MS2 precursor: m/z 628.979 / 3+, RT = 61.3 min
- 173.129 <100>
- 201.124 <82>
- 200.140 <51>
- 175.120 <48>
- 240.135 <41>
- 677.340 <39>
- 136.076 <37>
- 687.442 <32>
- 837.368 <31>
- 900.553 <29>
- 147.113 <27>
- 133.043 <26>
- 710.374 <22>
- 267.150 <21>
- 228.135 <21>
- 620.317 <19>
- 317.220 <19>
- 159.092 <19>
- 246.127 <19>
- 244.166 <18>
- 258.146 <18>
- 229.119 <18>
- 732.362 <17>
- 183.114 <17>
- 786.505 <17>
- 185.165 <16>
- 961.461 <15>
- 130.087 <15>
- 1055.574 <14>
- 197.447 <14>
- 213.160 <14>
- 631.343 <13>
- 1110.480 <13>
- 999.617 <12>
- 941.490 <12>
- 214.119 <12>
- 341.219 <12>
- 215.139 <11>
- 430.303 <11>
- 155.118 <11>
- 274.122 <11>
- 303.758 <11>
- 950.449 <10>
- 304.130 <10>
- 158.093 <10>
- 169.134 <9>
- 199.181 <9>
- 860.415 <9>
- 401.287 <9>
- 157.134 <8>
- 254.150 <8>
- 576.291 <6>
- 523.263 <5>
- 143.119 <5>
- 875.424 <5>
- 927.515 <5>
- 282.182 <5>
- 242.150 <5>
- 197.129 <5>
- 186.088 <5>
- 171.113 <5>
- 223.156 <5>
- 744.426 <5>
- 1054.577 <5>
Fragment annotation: y1 +R at 175.120, y4 +GYQ at 523.263, y5 +P at 620.317, y6 +G at 677.340, y7 +C[Carbamidomethyl] at 837.368, y8 +I at 950.449, y9 +C[Carbamidomethyl] at 1110.480, b2 +NL at 228.135, b3 +I at 341.219, y1-NH3 at 158.093, a2 at 200.140, Imm-C(cam) at 133.043, Imm-Y at 136.076
Sequences that fit:
1) NLIGTYIC[Carbamidomethyl]IC[Carbamidomethyl]GPGYQR, confident
PTMs: carbamidomethylation on C8 and carbamidomethylation on C10
Chemical formula: C82H129N23O24S2
Theoretical neutral mass: 1883.9022 Da
From protein: Fibrillin-1 (FBN1, F7CKI7)

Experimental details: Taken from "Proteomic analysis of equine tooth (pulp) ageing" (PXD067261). The sample originates from Equus caballus. Sample details: material: dental pulp of cheek tooth; extract: guanidine hydrochloride extract. The proteins were cleaved with trypsin. Which instrument? Q Exactive HF.